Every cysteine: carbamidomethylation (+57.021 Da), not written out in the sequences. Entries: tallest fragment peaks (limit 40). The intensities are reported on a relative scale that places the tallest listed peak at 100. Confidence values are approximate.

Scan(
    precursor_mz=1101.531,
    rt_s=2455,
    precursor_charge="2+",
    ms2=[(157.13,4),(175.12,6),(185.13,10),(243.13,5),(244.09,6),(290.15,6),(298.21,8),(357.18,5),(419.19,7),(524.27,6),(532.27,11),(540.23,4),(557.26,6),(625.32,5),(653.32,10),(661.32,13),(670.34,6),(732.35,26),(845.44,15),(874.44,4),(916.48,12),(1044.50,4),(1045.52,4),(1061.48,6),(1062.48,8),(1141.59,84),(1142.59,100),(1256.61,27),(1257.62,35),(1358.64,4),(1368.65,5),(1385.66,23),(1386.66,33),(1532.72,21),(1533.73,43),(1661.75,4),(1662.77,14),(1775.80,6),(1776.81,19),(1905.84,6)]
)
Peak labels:
mz,ion
157.13,a2
175.12,y1
185.13,b2
243.13,internal LE
244.09,internal EN
290.15,y2
298.21,b3
357.18,internal LEN
419.19,y3
524.27,b5-NH3
532.27,y4
653.32,b6-NH3
661.32,y5
670.34,b6
732.35,y6
845.44,y7
916.48,y8
1061.48,b9
1062.48,b9 13C
1141.59,y10
1142.59,y10 13C
1256.61,y11
1257.62,y11 13C
1385.66,y12
1386.66,y12 13C
1532.72,y13
1775.80,y15
Best hit: IALENEFEDPQALAELEDR (confidence 99%)
Formula: C95H148N24O36 | Monoisotopic mass: 2201.0488 Da | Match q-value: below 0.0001 | Source protein: DNA repair protein RecN (recN, A0A0D8FYB3) | Neutral mass: 2201.047 Da | Residues the ladder does not order: I1-A2, N5-E6, P10-Q11

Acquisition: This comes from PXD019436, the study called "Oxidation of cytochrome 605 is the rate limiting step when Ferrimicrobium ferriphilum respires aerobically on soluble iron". The sample analysed here came from Ferrimicrobium acidiphilum DSM 19497. Sample conditions: strain: DSM 19497; material: cells. Proteins were proteolysed with trypsin. These are HCD spectra acquired on Orbitrap Fusion.